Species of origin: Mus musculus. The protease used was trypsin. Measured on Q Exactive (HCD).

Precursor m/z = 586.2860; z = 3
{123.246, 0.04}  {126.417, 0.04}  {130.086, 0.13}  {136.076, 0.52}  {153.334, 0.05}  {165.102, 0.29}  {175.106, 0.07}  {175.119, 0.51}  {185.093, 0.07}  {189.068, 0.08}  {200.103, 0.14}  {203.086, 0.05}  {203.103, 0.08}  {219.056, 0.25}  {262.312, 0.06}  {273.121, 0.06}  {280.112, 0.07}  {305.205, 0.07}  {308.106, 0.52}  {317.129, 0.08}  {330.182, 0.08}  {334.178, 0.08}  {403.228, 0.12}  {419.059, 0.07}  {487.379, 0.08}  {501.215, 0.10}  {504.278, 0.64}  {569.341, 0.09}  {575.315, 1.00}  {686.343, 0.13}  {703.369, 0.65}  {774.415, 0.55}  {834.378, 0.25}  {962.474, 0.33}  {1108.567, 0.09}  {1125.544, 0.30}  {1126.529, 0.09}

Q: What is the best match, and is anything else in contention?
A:
1. TTGMGAIYGMAQATIDR: near certain

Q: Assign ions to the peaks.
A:
imm Y: 136.076
a2: 175.106
y1: 175.119
b2-H2O: 185.093
int GM: 189.068
int AQ: 200.103
int MA: 203.086
b2: 203.103
y2-NH3: 273.121
int GMGA: 317.129
int IYG: 334.178
y3: 403.228
b6-H2O: 501.215
y4: 504.278
y5: 575.315
y6-NH3: 686.343
y6: 703.369
y7: 774.415
b9-H2O: 834.378
y9: 962.474
y10: 1125.544

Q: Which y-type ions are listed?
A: y1, y3, y4, y5, y6, y7, y9 and y10.